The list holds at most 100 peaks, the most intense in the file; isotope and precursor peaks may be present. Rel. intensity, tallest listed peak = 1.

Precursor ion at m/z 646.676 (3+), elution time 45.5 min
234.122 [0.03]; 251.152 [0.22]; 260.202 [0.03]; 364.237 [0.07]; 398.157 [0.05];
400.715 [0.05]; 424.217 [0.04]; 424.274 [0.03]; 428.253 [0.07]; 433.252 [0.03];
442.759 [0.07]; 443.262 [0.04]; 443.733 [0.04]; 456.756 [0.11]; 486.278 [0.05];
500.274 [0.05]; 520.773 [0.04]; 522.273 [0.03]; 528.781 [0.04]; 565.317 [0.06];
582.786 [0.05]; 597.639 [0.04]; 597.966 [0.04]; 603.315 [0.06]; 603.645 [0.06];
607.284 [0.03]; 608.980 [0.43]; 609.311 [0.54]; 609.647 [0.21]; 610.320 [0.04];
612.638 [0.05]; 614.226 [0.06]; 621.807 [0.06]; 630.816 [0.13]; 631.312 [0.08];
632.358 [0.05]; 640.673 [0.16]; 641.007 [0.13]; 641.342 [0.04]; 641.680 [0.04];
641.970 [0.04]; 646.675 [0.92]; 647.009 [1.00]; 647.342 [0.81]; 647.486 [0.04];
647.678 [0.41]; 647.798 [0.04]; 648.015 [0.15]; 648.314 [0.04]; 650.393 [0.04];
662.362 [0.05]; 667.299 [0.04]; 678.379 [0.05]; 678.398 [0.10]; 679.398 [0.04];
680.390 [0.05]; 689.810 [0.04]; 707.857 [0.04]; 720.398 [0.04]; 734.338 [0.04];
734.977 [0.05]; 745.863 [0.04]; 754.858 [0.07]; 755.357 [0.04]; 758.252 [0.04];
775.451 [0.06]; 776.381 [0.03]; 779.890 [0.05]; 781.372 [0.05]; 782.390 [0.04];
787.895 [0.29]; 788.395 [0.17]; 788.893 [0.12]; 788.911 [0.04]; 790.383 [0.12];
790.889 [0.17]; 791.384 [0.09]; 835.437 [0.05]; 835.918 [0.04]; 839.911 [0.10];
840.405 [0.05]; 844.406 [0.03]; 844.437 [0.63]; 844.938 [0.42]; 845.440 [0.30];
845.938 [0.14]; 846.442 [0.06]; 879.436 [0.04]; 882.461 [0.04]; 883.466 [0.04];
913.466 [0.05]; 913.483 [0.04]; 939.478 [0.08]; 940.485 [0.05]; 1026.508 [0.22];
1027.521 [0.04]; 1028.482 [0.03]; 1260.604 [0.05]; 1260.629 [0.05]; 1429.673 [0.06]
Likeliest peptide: IHLSNLPHSGYSDSAVLK [very strong]
Modifications: none
Monoisotopic mass: 1937.0007 Da
Bonds covered: 13 of 17
Protein match: Matrin-3 (MATR3, P43243)
Precursor neutral mass: 1937.006 Da
Fragment assignments: y2+ at 260.20; y6+ at 632.36; y8+ at 882.46; y9+ at 939.48; y10+ at 1026.51; y12+ at 1260.63; y12++ at 630.82; y15++ at 787.90; y16++ at 844.44; y17+++ at 608.98; b2+ at 251.15; b3+ at 364.24; b5+ at 565.32; b6+ at 678.40; b7+ at 775.45; b8++ at 456.76; b9++ at 500.27; b10++ at 528.78; b14++ at 754.86; b15++ at 790.38; b16++ at 839.91; y12-H2O++ at 621.81; y16-H2O++ at 835.44; y16-NH3++ at 835.92; b4-H2O+ at 433.25; b14-H2O++ at 745.86; b15-H2O++ at 781.37; precursor-H2O+++ at 640.67; precursor+++ at 646.68; LSNL internal at 428.25; y17+++ 13C at 609.31; y17+++ 13C2 at 609.65; y12++ 13C at 631.31; precursor-H2O+++ 13C at 641.01; precursor-H2O+++ 13C2 at 641.34; precursor-H2O+++ 13C3 at 641.68; precursor+++ 13C at 647.01; precursor+++ 13C2 at 647.34; precursor+++ 13C3 at 647.68; b6+ 13C at 679.40; b14++ 13C at 755.36; y15++ 13C at 788.40; y15++ 13C2 at 788.89; b15++ 13C at 790.89; b15++ 13C2 at 791.38; b16++ 13C at 840.41; y16++ 13C at 844.94; y16++ 13C2 at 845.44; y16++ 13C3 at 845.94; y8+ 13C at 883.47; y9+ 13C at 940.49

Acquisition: The sample was sourced from Homo sapiens. Pathological Tau was isolated from post-mortem brains of people with different tauopathies (Alzheimer disease, familial AD, chronic traumatic encephalopathy, corticobasal degeneration, Pick's disease, progressive supranuclear palsy, dementia with Lewy bodies) and healthy controls to map disease-specific post-translational modifications. This subset holds data-dependent acquisition runs of sarkosyl-insoluble Tau fractions from Alzheimer disease and chronic traumatic encephalopathy cases. Experimental condition: material: cerebral cortex; clinical group: chronic traumatic encephalopathy; extract: sarkosyl-insoluble fraction. Digested with trypsin. What were the spectra measured on? timsTOF Pro.